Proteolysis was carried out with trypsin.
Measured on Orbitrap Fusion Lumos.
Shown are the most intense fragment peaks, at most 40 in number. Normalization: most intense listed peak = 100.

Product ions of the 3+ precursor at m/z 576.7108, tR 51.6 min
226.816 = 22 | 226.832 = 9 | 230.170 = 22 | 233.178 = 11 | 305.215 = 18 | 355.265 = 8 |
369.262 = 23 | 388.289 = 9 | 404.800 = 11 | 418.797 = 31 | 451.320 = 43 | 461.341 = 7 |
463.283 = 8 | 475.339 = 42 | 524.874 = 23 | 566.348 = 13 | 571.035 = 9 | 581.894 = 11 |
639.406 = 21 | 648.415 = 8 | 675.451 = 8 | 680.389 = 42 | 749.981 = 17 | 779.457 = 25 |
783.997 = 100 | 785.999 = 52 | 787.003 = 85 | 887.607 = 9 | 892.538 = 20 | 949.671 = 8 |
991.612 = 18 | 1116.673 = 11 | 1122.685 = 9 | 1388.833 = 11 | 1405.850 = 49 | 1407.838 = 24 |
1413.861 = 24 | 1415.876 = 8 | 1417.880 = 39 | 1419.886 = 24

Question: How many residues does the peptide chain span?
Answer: It contains 7 residues.

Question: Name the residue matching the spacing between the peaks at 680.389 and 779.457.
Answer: Here the gap is 99.068, a match for valine (V) with its residue mass of 99.068.

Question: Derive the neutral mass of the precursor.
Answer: 1727.111 Da, which is the difference m/z − 1.00728 multiplied by 3.

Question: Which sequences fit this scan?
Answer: [+304.2071]-K[+304.2071]VLVNDK[+304.2071], very strong, 99%

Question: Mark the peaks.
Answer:
- y1 +K[+304.2071], 451.32
- y2 +D, 566.35
- y3 +N, 680.39
- y4 +V, 779.46
- y5 +L, 892.54
- y6 +V, 991.61
- b1^2+ +[+304.2071]-K[+304.2071], 369.26
- b2^2+ +V, 418.80
- b3 +L, 949.67
- b3^2+, 475.34
- b4^2+ +V, 524.87
- b5^2+ +N, 581.89
- b6^2+ +D, 639.41
- p-NH3^3+, 571.04
- cleaved tag, 305.22